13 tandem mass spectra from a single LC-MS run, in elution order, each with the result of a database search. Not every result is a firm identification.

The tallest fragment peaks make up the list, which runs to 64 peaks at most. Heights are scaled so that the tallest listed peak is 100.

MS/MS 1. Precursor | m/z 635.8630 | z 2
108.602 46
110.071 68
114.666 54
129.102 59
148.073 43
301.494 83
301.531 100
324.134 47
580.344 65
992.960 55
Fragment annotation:
580.344: y6
129.102: y1-H2O
Likeliest peptide: KKADFTPPPAAK
Reliability: 60%

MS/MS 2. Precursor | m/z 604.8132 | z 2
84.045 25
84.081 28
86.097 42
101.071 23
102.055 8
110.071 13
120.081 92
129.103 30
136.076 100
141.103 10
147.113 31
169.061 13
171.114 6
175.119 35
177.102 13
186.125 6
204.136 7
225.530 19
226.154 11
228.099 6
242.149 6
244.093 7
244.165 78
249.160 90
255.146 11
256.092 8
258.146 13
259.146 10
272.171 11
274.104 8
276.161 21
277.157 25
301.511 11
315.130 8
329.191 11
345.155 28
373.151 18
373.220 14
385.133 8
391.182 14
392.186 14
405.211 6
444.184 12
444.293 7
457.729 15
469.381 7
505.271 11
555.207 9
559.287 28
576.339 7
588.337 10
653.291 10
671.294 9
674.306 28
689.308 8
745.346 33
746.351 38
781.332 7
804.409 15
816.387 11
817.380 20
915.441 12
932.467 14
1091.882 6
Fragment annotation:
147.113: y1
244.165: y2
588.337: y6
804.409: y8
932.467: y9
277.157: b2
405.211: b3
129.103: y1-H2O
226.154: y2-H2O
915.441: y9-NH3
457.729: y9-H2O^2
259.146: b2-H2O
249.160: a2
256.092: int(TDG-H2O)
274.104: int(TDG)
84.045: immonium Q-NH3
84.081: immonium K-NH3
86.097: immonium L/I
101.071: immonium Q
136.076: immonium Y
Likeliest peptide: YIQTDGSTVPK
Reliability: 99%
Apparently also in the isolation window: EGGFAADGETPR [z=2] - y1 175.119, b3 244.093, y2 272.171, y3 373.220, y5 559.287, y6 674.306, y7 745.346, y8 816.387

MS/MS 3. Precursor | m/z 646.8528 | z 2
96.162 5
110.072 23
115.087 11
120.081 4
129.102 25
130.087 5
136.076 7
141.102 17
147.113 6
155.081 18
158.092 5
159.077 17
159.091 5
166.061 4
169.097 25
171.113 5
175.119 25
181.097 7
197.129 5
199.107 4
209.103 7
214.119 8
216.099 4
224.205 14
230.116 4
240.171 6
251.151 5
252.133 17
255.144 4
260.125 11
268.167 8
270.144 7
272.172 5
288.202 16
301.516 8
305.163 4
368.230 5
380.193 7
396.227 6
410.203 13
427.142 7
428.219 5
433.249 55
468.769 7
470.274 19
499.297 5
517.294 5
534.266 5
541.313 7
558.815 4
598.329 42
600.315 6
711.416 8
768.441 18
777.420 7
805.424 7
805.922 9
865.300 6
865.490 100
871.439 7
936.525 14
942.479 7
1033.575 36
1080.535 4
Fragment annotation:
175.119: y1
272.172: y2
470.274: y4
541.313: y5
598.329: y6
711.416: y7
768.441: y8
865.490: y9
433.249: y9^2
936.525: y10
468.769: y10^2
1033.575: y11
517.294: y11^2
159.077: b2
260.125: b3
428.219: b5
158.092: y1-NH3
255.144: y2-NH3
558.815: y12-H2O^2
410.203: b5-H2O
805.424: b10-H2O
141.102: int(PA-CO)
155.081: int(PG)
169.097: int(PA)
171.113: int(GI)
181.097: int(TP-H2O)
199.107: int(TP)
252.133: int(TPA-H2O)
268.167: int(PGI)
270.144: int(TPA)
396.227: int(PGIGA)
Likeliest peptide: TGTPAPGIGAPTPR
Reliability: 99%

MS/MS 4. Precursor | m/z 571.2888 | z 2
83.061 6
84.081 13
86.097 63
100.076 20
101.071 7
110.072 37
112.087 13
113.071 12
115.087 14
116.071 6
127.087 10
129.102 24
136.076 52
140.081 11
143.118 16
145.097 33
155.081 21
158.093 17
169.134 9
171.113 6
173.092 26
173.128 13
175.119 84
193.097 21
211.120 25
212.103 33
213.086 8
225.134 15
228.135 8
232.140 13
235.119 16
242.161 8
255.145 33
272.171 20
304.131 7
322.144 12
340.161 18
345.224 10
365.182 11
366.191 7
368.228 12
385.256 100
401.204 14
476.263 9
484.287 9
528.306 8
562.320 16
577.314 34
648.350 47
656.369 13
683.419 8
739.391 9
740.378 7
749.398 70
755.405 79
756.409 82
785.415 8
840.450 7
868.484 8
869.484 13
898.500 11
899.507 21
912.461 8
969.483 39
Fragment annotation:
175.119: y1
232.140: y2
345.224: y3
476.263: y4
577.314: y5
648.350: y6
749.398: y7
912.461: y8
969.483: y9
173.092: b2
158.093: y1-NH3
155.081: b2-H2O
212.103: b3-H2O
145.097: a2
143.118: int(LG-CO)
171.113: int(LG)
304.131: int(ATM)
86.097: immonium L/I
112.087: immonium R-NH3
136.076: immonium Y
Likeliest peptide: ATGYTATMLGR
Reliability: 99%

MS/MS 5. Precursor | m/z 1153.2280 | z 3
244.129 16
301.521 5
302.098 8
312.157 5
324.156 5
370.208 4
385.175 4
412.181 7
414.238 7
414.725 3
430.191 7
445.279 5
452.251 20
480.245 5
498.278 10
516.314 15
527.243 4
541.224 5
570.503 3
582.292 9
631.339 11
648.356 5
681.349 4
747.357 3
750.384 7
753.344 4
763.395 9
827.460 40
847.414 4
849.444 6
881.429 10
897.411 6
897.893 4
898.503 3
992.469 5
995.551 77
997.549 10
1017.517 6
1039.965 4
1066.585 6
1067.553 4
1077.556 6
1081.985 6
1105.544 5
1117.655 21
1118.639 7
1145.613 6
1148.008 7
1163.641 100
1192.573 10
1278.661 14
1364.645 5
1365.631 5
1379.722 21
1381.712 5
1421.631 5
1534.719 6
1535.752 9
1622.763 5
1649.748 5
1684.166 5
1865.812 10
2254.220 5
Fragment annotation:
445.279: y4
516.314: y5
631.339: y6
827.460: y8
414.238: y8^2
898.503: y9
995.551: y10
498.278: y10^2
1066.585: y11
1163.641: y12
1278.661: y13
1379.722: y14
302.098: b3
430.191: b4
527.243: b5
753.344: b7
881.429: b8
1077.556: b10
1192.573: b11
1421.631: b13
1534.719: b14
897.411: b17^2
1039.965: b20^2
1148.008: b22^2
1364.645: b27^2
1145.613: y12-H2O
681.349: y14-H2O^2
412.181: b4-H2O
1081.985: b21-NH3^2
244.129: int(DK)
312.157: int(PVD)
324.156: int(PPE)
370.208: int(AQAV)
452.251: int(KPPE)
480.245: int(PAPVD)
541.224: int(PVDND)
Likeliest peptide: DADKPPEKPVDNDISGDEGVTDPAPAPVDAQAVK
Reliability: 99%

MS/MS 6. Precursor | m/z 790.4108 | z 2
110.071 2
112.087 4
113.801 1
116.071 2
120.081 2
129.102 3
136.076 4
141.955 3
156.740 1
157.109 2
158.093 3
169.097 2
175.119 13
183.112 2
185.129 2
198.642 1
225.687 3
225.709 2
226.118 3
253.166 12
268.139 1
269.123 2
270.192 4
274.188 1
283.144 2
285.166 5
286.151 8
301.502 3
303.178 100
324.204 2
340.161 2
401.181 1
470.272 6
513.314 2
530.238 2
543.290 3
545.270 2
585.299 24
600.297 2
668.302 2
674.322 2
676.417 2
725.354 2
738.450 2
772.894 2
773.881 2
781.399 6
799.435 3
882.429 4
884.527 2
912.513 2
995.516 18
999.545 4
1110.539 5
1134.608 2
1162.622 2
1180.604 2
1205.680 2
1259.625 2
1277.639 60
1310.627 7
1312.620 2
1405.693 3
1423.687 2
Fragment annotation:
175.119: y1
303.178: y2
668.302: y5
882.429: y7
995.516: y8
1110.539: y9
1310.627: y11
270.192: b2
470.272: b4
585.299: b5
799.435: b7
912.513: b8
999.545: b9
1162.622: b10
1277.639: b11
1405.693: b12
157.109: y1-H2O
158.093: y1-NH3
285.166: y2-H2O
286.151: y2-NH3
401.181: y3-NH3
725.354: y12-NH3^2
253.166: b2-NH3
324.204: b3-NH3
1259.625: b11-H2O
1134.608: a10
112.087: immonium R-NH3
136.076: immonium Y
Likeliest peptide: LRAEDLTLSYDQR
Reliability: 99%

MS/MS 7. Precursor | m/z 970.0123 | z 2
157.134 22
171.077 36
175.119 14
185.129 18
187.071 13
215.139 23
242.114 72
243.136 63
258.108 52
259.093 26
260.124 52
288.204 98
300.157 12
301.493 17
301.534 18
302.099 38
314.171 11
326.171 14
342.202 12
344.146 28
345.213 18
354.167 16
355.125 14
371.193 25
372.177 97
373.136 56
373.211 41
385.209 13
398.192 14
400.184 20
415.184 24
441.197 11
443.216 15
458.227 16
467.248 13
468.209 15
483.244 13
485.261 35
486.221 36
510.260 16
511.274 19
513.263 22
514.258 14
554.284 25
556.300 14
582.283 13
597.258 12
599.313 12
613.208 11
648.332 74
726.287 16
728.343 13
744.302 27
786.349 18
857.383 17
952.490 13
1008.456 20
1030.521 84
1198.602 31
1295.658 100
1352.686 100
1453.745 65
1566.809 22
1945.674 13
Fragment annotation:
175.119: y1
288.204: y2
1030.521: y10
1198.602: y12
1295.658: y13
648.332: y13^2
1352.686: y14
1453.745: y15
1566.809: y16
260.124: b3
373.211: b4
171.077: b2-H2O
242.114: b3-H2O
345.213: a4
157.134: int(AI-CO)
185.129: int(AI)
187.071: int(EG)
215.139: int(LT)
243.136: int(LE)
300.157: int(LEG)
302.099: int(EGD)
415.184: int(LEGD)
Likeliest peptide: STAILTGPPAPGSSLEGDLR
Reliability: 90%

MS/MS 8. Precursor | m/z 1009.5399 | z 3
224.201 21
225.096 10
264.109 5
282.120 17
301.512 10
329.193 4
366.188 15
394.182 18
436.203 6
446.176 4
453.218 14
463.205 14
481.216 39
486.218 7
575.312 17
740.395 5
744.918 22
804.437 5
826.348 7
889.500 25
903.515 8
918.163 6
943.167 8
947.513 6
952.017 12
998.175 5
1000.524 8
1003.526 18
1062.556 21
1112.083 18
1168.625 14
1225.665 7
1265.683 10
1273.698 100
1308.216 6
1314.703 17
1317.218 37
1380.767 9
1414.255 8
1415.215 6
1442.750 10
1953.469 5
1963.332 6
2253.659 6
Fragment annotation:
1380.767: y13
889.500: y16^2
1062.556: y19^2
1112.083: y20^2
1168.625: y21^2
1273.698: y23^2
1317.218: y24^2
1414.255: y26^2
943.167: y26^3
394.182: b4
481.216: b5
804.437: b8
903.515: b9
1265.683: y12-H2O
1308.216: y24-H2O^2
463.205: b5-H2O
366.188: a4
453.218: a5
1003.526: prec-H2O^3
225.096: int(HS)
264.109: int(GHS-H2O)
282.120: int(GHS)
Likeliest peptide: AQGHSPLLVAC[Carbamidomethyl]DLQRPNAVNQLAVVAER
Reliability: 90%

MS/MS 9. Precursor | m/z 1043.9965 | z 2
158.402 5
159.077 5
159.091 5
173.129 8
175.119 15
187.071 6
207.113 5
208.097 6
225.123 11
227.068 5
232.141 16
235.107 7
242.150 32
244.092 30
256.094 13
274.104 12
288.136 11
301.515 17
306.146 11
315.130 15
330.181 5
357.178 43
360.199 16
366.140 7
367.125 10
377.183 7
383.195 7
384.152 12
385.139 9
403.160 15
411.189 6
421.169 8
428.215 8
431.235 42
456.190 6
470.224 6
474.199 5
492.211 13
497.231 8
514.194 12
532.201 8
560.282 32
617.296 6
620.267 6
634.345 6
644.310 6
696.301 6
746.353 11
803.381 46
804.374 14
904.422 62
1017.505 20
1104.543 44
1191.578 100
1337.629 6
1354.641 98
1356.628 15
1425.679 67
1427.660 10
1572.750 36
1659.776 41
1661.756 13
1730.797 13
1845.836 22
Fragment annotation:
175.119: y1
232.141: y2
360.199: y3
431.235: y4
560.282: y5
746.353: y6
803.381: y7
904.422: y8
1017.505: y9
1104.543: y10
1191.578: y11
1354.641: y12
1425.679: y13
1572.750: y14
1659.776: y15
1845.836: y17
242.150: b2
357.178: b3
428.215: b4
225.123: b2-NH3
411.189: b4-NH3
497.231: b5-H2O
644.310: b6-H2O
159.077: int(AS)
187.071: int(DA)
207.113: int(SF-CO)
235.107: int(SF)
244.092: int(QD)
256.094: int(DAS-H2O)
274.104: int(DAS)
288.136: int(ASF-H2O)
306.146: int(ASF)
315.130: int(QDA)
377.183: int(ASFA)
421.169: int(DASF)
474.199: int(TGWE)
159.091: immonium W
Likeliest peptide: IQDASFAYSSLTGWEAQGR
Reliability: 99%

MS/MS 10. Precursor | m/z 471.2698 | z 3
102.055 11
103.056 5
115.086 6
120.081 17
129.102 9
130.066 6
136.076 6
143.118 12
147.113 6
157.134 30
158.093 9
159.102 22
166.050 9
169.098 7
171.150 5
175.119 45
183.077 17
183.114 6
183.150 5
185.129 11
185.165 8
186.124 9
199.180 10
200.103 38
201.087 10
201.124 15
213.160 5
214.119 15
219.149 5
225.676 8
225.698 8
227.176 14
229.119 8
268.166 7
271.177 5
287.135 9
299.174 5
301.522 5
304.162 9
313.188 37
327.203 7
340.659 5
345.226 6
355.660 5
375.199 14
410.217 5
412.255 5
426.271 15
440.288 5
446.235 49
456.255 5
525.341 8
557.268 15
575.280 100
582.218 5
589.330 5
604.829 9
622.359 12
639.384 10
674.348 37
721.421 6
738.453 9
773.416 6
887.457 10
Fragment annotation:
175.119: y1
304.162: y2
375.199: y3
446.235: y4
575.280: y5
674.348: y6
773.416: y7
887.457: y8
200.103: b2
313.188: b3
426.271: b4
525.341: b5
639.384: b6
738.453: b7
158.093: y1-NH3
287.135: y2-NH3
557.268: y5-H2O
183.077: b2-NH3
622.359: b6-NH3
721.421: b7-NH3
185.165: int(LV-CO)
186.124: int(VN-CO)
199.180: int(LL-CO)
201.087: int(EA)
201.124: int(VE-CO)
213.160: int(LV)
214.119: int(VN)
227.176: int(LL)
229.119: int(VE)
327.203: int(LVN)
412.255: int(VNVV)
440.288: int(LLVN)
102.055: immonium E
Likeliest peptide: AQLLVNVVEAAER
Reliability: 99%

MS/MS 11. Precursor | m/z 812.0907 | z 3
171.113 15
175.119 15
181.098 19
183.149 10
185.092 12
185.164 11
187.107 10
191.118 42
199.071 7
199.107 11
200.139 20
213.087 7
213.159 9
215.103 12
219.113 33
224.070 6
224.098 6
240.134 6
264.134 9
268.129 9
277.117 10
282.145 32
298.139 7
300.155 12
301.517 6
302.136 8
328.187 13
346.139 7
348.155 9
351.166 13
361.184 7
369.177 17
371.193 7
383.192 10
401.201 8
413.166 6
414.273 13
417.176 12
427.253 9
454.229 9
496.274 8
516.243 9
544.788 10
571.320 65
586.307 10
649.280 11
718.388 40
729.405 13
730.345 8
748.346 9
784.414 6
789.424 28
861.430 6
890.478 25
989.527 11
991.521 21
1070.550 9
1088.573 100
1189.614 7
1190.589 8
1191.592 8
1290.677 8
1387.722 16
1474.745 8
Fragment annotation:
175.119: y1
361.184: y3
181.098: y3^2
571.320: y5
718.388: y6
789.424: y7
890.478: y8
991.521: y9
1088.573: y10
544.788: y10^2
1189.614: y11
1290.677: y12
1387.722: y13
1474.745: y14
219.113: b2
348.155: b3
649.280: b6
748.346: b7
861.430: b8
1070.550: y10-H2O
586.307: y11-H2O^2
417.176: b4-H2O
516.243: b5-H2O
730.345: b7-H2O
191.118: a2
171.113: int(IG)
185.092: int(SP)
185.164: int(VI-CO)
187.107: int(SV)
199.107: int(PT)
213.159: int(VI)
215.103: int(VD)
277.117: int(FE)
282.145: int(PTT-H2O)
300.155: int(PTT)
302.136: int(SVD)
328.187: int(DVI)
371.193: int(PTTA)
401.201: int(SVDV)
427.253: int(VDVI)
Likeliest peptide: AFESVDVIVSPTTPTTAFPIGER
Reliability: 99%

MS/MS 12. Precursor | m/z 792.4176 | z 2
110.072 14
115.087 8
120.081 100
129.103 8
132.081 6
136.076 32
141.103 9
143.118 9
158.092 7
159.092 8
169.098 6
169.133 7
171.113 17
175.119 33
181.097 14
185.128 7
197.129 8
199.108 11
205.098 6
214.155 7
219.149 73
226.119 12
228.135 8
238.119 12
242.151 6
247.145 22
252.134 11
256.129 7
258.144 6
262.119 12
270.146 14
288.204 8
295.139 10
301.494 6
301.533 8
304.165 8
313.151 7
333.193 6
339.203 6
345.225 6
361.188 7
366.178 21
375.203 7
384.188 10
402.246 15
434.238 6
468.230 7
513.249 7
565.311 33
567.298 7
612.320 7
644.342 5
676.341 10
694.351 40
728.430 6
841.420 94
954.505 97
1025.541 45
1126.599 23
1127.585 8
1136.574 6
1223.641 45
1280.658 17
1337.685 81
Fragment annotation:
175.119: y1
288.204: y2
345.225: y3
402.246: y4
565.311: y5
694.351: y6
841.420: y7
954.505: y8
1025.541: y9
1126.599: y10
1223.641: y11
612.320: y11^2
1280.658: y12
1337.685: y13
247.145: b2
304.165: b3
361.188: b4
158.092: y1-NH3
676.341: y6-H2O
219.149: a2
333.193: a4
143.118: int(GL-CO)
171.113: int(GL)
181.097: int(PT-H2O)
185.128: int(AL)
199.108: int(PT)
205.098: int(FG)
228.135: int(GGL)
238.119: int(GPT-H2O)
252.134: int(PTA-H2O)
256.129: int(GPT)
262.119: int(FGG)
270.146: int(PTA)
313.151: int(GGPT)
120.081: immonium F
136.076: immonium Y
Likeliest peptide: VFGGPTALFEYGGLR
Reliability: 99%

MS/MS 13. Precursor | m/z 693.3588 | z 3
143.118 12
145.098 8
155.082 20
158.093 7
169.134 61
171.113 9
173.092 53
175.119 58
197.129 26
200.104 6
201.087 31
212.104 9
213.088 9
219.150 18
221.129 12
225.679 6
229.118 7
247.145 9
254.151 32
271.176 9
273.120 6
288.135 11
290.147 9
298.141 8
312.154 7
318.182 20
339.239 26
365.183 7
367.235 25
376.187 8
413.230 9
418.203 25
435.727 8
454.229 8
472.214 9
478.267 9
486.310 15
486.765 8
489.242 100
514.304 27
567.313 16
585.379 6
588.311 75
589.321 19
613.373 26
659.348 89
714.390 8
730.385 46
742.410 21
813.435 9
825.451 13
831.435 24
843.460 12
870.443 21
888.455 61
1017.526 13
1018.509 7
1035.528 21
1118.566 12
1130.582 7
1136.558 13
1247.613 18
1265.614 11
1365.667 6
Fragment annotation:
175.119: y1
290.147: y2
418.203: y3
489.242: y4
588.311: y5
659.348: y6
730.385: y7
831.435: y8
888.455: y9
1035.528: y10
1136.558: y11
1265.614: y12
201.087: b2
298.141: b3
454.229: b5
567.313: b6
714.390: b7
158.093: y1-NH3
273.120: y2-NH3
472.214: y4-NH3
870.443: y9-H2O
435.727: y9-H2O^2
1018.509: y10-NH3
1118.566: y11-H2O
173.092: a2
143.118: int(GL-CO)
169.134: int(PV-CO)
171.113: int(GL)
197.129: int(PV)
200.104: int(AQ)
219.150: int(FV-CO)
229.118: int(VE)
247.145: int(FV)
254.151: int(PVG)
318.182: int(GLF)
367.235: int(PVGL)
376.187: int(FVE)
514.304: int(PVGLF)
613.373: int(PVGLFV)
Likeliest peptide: AEPVGLFVETFGTAAVAQDR
Reliability: 99%

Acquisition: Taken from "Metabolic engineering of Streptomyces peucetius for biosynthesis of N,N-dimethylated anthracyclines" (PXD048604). This sample is of Streptomyces peucetius subsp. caesius origin. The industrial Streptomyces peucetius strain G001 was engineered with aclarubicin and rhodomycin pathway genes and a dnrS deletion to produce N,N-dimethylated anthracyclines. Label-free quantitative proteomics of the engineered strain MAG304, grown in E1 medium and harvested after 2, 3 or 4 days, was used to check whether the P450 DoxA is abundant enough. Digest: trypsin. The instrument was Q Exactive HF, and the fragmentation method was HCD.